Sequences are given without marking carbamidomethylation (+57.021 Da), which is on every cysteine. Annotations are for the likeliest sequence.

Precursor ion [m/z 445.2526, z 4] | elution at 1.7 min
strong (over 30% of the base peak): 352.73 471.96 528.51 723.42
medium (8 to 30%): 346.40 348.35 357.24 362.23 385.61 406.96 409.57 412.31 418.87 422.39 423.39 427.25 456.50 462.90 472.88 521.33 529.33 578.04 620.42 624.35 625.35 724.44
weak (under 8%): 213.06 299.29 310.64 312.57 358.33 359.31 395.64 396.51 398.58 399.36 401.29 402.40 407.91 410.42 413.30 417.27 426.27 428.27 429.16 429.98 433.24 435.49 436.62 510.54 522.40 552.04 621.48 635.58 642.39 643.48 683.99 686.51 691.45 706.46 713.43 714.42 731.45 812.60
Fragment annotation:
471.96 → y_7++
528.51 → y_8++ +L
352.73 → y_8+++
578.04 → y_9++ +V
635.58 → y_10++ +D
683.99 → y_11++ +P
456.50 → y_11+++
299.29 → b_3 +LNA
412.31 → b_4 +L
624.35 → b_6 +PD
723.42 → b_7 +V
362.23 → b_7++
418.87 → b_8++ +L
521.33 → y_4-NH3
462.90 → y_7-H2O++
413.30 → b_4 isotope
522.40 → y_4-NH3 isotope
625.35 → b_6 isotope
724.44 → b_7 isotope
Ranking:
1. LNALPDVLEQFIHLR (prob. 99%)
Chemical formula: C82H132N22O22; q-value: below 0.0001; Stretches of unproven order: L1-A3, E9-R15

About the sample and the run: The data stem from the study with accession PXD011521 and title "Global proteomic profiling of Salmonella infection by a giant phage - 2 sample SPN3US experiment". The study profiles the proteome of Salmonella enterica serovar Typhimurium cells infected with the giant phage SPN3US. It compares them with an uninfected culture at 20 minutes post infection. Each sample's gel lane was cut into six slices that were analysed separately. The protein sample was treated with trypsin for digestion. Note that the instrument was LTQ Orbitrap Velos. Expect fragment mass errors of up to 0.5 m/z.